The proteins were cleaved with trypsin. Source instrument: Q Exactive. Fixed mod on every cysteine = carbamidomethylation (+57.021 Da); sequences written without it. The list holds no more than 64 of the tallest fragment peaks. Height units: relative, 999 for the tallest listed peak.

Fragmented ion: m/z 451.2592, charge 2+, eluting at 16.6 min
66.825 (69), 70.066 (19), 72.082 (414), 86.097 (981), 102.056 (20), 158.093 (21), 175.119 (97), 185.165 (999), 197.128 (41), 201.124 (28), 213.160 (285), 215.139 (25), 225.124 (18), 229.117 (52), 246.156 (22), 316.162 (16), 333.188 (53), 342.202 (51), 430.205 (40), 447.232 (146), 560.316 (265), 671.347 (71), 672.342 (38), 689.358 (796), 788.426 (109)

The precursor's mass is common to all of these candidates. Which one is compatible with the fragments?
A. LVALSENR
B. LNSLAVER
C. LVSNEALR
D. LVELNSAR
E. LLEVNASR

Chosen: D (LVELNSAR).

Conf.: confident, 99%
What each peak is: y1 +R (175.12) | y2 +A (246.16) | y3 +S (333.19) | y4 +N (447.23) | y5 +L (560.32) | y6 +E (689.36) | y7 +V (788.43) | b2 +LV (213.16) | b3 +E (342.20) | y1-NH3 (158.09) | y3-NH3 (316.16) | y4-NH3 (430.21) | y6-H2O (671.35) | a2 (185.17) | int. VE-CO (201.12) | int. VE (229.12) | V immonium (72.08) | L/I immonium (86.10) | E immonium (102.06)